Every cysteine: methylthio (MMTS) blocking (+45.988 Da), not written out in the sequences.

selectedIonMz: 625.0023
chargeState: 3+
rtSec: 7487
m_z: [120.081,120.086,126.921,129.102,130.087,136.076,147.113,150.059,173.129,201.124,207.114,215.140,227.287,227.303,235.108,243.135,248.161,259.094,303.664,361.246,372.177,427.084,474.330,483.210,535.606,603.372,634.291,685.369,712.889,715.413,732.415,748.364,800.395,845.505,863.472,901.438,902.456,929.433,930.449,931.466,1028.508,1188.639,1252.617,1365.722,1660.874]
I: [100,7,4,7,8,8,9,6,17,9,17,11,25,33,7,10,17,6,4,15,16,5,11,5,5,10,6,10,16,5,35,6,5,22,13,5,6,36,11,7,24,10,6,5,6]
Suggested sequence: FSLTHVDEVIEELLTK
Estimated probability: 99%
Formula: C85H137N19O28
Theoretical neutral mass: 1871.9880 Da
Intensity explained: 75%
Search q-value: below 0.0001
Residues the ladder does not order: L3-T4, H5-V6
Peak identities: 120.081 [immonium F]; 129.102 [y1-18]; 130.087 [y1-17]; 147.113 [y1]; 173.129 [SL-28 internal]; 201.124 [SL internal]; 207.114 [a2]; 215.140 [LT internal]; 235.108 [b2]; 243.135 [IE internal]; 248.161 [y2]; 259.094 [EE internal]; 361.246 [y3]; 372.177 [IEE internal]; 474.330 [y4]; 603.372 [y5]; 685.369 [b6]; 712.889 [y12^2]; 732.415 [y6]; 800.395 [b7]; 845.505 [y7]; 863.472 [y15^2]; 901.438 [a8]; 929.433 [b8]; 1028.508 [b9]; 1188.639 [y10]; 1252.617 [b11-18]

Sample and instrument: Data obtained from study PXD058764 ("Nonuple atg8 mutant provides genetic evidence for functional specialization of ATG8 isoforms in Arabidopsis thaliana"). Sample organism: Arabidopsis thaliana. Conditions of this sample: strain: Col-0; material: seedlings, 7-day-old; extract: streptavidin pull-down of biotinylated proteins, on-bead trypsin digest. The enzyme used for digestion was trypsin. The measurements used Orbitrap Exploris 480 as the mass spectrometer and HCD for fragmentation.